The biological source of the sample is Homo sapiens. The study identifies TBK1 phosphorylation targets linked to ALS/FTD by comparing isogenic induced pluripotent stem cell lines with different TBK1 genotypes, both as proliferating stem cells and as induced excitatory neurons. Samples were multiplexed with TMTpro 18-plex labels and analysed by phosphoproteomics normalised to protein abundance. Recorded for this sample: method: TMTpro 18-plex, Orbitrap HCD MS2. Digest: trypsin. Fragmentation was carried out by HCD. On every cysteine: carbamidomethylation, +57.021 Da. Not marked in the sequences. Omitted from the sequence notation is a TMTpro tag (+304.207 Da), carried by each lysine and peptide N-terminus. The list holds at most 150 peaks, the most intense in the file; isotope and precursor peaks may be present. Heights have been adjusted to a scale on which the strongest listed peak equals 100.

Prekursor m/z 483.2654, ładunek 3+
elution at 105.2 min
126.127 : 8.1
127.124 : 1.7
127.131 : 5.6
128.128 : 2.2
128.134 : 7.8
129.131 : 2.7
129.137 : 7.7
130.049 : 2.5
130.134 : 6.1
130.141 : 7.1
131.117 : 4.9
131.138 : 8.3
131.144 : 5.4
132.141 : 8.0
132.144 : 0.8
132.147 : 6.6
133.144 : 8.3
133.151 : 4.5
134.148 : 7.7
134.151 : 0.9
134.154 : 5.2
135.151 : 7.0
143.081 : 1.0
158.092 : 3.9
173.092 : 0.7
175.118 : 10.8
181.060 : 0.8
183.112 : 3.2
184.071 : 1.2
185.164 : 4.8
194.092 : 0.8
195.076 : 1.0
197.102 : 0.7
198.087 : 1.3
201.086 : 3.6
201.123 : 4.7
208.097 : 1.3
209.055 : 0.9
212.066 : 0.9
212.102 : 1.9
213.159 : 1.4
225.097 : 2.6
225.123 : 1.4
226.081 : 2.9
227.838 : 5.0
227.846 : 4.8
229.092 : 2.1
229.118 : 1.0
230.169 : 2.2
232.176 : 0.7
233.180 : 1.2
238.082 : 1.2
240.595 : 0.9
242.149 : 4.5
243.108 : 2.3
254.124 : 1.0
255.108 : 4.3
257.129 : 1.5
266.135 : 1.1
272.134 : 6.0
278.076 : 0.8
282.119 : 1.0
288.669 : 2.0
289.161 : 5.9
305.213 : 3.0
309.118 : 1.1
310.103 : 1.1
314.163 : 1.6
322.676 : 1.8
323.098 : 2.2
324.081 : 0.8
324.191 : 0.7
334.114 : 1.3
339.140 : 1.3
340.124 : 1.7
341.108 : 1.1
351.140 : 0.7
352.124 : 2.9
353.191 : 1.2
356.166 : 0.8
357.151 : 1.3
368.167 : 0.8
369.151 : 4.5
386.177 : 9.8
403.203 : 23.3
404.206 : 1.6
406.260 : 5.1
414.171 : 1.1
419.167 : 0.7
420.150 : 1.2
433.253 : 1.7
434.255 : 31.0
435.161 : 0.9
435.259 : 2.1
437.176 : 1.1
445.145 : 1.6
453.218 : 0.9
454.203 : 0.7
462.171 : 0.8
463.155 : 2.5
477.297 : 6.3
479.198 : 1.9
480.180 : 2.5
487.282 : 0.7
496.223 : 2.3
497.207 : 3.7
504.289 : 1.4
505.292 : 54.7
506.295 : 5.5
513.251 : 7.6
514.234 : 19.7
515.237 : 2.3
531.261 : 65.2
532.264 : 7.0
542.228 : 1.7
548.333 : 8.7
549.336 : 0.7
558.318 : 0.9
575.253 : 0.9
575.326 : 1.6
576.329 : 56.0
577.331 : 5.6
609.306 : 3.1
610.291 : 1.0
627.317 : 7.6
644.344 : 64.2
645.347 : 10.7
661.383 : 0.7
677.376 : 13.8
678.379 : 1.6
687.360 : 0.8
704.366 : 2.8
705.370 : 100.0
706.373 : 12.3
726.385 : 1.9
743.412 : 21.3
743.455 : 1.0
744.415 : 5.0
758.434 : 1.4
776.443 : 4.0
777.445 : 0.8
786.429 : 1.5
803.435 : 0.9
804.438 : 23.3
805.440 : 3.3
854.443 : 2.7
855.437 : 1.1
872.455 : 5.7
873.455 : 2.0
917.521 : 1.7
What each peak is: b4 (705.37), y4 (531.26), y5 (644.34), b3 (576.33), b2 (505.29), b1 (434.26), y3 (403.20), b5 (804.44), y6 (743.41), y4-NH3 (514.23), a4 (677.38), b4 M+1 (706.37), y1 (175.12), y5 M+1 (645.35), y3-NH3 (386.18), a3 (548.33), reporter ion (133.14), reporter ion (131.14), reporter ion (126.13), reporter ion (132.14), reporter ion (128.13), reporter ion (129.14), reporter ion (134.15), y4-H2O (513.25), y5-NH3 (627.32), reporter ion (130.14), reporter ion (135.15), y4 M+1 (532.26), reporter ion (132.15), a2 (477.30), reporter ion (130.13), y2-NH3 (272.13), y2 (289.16), y7 (872.46), reporter ion (127.13), b3 M+1 (577.33), b2 M+1 (506.30), reporter ion (131.14), reporter ion (134.15), a1 (406.26), y6 M+1 (744.42), internal VL-CO (185.16), internal EV-CO (201.12), internal LQ (242.15), reporter ion (133.15), a5 (776.44), y1-NH3 (158.09), internal AE (201.09), b5 M+1 (805.44), tag ion (305.21), reporter ion (129.13), y7-H2O (854.44), internal QN (243.11), y4-NH3 M+1 (515.24), reporter ion (128.13), internal NN (229.09), b1 M+1 (435.26), y7 M+1 (873.46), y6-NH3 (726.39), y5²⁺ (322.68), b6 (917.52), reporter ion (127.12), y3 M+1 (404.21), y5-NH3²⁺ (314.16), a4 M+1 (678.38), b5-H2O (786.43), internal VL (213.16), internal QNN (357.15), y4²⁺ (266.14), internal EV (229.12), internal AA (143.08), reporter ion (134.15), b3-H2O (558.32), b4-H2O (687.36), a5 M+1 (777.45), reporter ion (132.14), b2-H2O (487.28), a3 M+1 (549.34), internal AE-CO (173.09)
Ranked matches: {"EAAEVLQNNR": "almost certain, 99%"}
Monoisotopic mass: 1446.7751 Da | Mass error: -0.5 ppm | Explained intensity: 87% | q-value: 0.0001 | From protein: NEDD8-conjugating enzyme Ubc12 (UBE2M, P61081) | Position in protein: 148-157 | Measured neutral mass: 1446.774 Da